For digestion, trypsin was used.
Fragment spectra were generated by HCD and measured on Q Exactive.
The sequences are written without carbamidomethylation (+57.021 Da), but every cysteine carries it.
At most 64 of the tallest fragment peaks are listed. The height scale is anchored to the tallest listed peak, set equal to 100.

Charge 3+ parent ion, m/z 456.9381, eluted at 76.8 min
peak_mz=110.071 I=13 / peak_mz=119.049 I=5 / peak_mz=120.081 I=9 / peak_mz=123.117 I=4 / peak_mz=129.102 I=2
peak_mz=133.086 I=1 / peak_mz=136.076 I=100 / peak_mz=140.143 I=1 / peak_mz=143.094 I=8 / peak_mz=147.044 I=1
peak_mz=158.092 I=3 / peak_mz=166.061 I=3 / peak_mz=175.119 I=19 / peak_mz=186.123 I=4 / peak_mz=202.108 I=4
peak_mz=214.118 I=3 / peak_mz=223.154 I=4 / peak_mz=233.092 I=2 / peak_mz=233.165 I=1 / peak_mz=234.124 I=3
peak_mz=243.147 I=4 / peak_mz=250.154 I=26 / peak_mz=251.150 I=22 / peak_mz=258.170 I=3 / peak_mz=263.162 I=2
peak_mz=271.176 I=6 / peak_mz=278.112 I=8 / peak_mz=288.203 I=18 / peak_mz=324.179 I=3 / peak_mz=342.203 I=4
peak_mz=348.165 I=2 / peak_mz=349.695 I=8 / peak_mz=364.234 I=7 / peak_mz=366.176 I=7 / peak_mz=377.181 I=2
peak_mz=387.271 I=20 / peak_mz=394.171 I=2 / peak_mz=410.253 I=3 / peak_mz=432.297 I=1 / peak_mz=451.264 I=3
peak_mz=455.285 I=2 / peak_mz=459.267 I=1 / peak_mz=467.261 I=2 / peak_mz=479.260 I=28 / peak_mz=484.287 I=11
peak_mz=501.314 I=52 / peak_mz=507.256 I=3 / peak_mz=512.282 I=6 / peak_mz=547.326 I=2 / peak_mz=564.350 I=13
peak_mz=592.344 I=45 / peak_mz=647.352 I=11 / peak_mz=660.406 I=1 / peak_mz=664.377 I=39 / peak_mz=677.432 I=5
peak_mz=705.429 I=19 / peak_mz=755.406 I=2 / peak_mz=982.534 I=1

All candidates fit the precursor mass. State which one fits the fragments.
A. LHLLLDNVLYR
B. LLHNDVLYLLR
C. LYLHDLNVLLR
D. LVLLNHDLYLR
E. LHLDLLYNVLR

LHLDLLYNVLR, option E.

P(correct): 99%
What each peak is: 110.07: immonium H | 136.08: immonium Y | 158.09: y1-17 | 175.12: y1 | 186.12: int NV-28 | 214.12: int NV | 223.15: a2 | 251.15: b2 | 271.18: y2-17 | 278.11: int YN | 288.20: y2 | 324.18: y5-17^2 | 342.20: int LDL | 364.23: b3 | 366.18: int HLD | 377.18: int YNV | 387.27: y3 | 451.26: parent-17^3 | 455.29: int LDLL | 479.26: b4 | 484.29: y4-17 | 501.31: y4 | 564.35: a5 | 592.34: b5 | 647.35: y5-17 | 664.38: y5 | 677.43: a6 | 705.43: b6 | 982.53: b8